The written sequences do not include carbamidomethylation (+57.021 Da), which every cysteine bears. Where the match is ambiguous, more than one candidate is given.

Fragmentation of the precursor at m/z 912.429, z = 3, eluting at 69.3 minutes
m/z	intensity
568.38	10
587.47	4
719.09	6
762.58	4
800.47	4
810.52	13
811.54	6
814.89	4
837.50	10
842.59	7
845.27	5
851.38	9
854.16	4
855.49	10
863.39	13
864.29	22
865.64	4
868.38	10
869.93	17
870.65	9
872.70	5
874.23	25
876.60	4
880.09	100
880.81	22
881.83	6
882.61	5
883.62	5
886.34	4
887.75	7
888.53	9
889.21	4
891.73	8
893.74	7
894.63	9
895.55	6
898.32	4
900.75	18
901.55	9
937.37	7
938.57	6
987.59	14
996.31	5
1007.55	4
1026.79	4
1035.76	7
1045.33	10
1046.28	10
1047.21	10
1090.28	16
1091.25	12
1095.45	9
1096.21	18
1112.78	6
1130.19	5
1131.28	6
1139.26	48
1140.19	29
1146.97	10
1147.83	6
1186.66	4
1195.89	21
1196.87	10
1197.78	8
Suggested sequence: GAGCLSTDTGEHLGLQFQQS(+79.97)PKPAR (very high, 98%)
Modifications: phosphorylation on S20; Chemical formula: C112H180N35O41PS; Calculated mass: 2734.2534 Da; Taxon: Mus musculus; Neutral mass: 2734.265 Da; Termini: one end was not made by the enzyme; Order not shown by the fragments: G1-A2, G3-C4, T9-L13, G14-S20, P21-R25
Labelled peaks: 568.38: y5, 719.09: y12++, 987.59: y17++, 1045.33: y18++, 1095.45: y19++, 1139.26: y20++, 1195.89: y21++, 869.93: y23+++, 1090.28: y20-H3PO4++, 1035.76: b20-H3PO4++, 863.39: y7 or b9, 880.09: prec-H3PO4+++

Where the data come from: Organism: Mus musculus. Sample conditions: material: heart; extract: phosphopeptide enrichment (Fe-IMAC); method: LTQ Orbitrap Velos, CID ion trap MS/MS. Digestion protease: trypsin. Acquired with CID fragmentation. Fragment m/z values are accurate only to about 0.5.